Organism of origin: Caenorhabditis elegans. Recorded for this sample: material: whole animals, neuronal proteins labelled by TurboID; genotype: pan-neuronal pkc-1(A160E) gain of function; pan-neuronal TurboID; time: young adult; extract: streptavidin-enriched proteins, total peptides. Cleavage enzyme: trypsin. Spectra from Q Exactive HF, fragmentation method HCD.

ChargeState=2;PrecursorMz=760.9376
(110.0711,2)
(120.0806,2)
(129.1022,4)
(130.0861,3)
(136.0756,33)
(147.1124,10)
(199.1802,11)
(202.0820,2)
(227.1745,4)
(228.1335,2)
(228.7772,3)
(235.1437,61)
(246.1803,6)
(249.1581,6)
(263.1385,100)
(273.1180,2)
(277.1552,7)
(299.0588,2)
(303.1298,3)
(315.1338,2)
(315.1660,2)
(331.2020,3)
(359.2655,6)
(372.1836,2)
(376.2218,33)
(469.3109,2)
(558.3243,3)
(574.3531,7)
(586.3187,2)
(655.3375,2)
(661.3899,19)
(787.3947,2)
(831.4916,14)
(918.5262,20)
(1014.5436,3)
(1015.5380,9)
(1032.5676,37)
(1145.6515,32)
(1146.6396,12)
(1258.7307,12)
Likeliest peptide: VYILNSAVSSQIVK
Assignment confidence: confident
Modified residues: none; Molecular formula: C69H117N17O21; Calculated mass: 1519.8610 Da; Error: -0.2 ppm; Intensity explained: 92%; Cleavages seen: 10 of 13; Protein: Phosphoglucomutase-2 (pgm-2, O45934); Organism: Caenorhabditis elegans; Precursor neutral mass: 1519.861 Da; Stretches of unproven order: V1-Y2, A7-V8, S10-Q11
Identified fragments: 147.11 y1 +K, 246.18 y2 +V, 359.27 y3 +I, 574.35 y5 +SQ, 661.39 y6 +S, 831.49 y8 +AV, 918.53 y9 +S, 1032.57 y10 +N, 1145.65 y11 +L, 1258.73 y12 +I, 263.14 b2 +VY, 376.22 b3 +I, 129.10 y1-H2O, 130.09 y1-NH3, 469.31 y4-H2O, 1015.54 y10-NH3, 586.32 b5-NH3, 235.14 a2, 199.18 internal IL-CO, 202.08 internal NS, 227.17 internal IL, 228.13 internal LN, 249.16 internal YI-CO, 273.12 internal NSA, 277.16 internal YI, 303.13 internal SSQ, 315.17 internal LNS, 136.08 imm. Y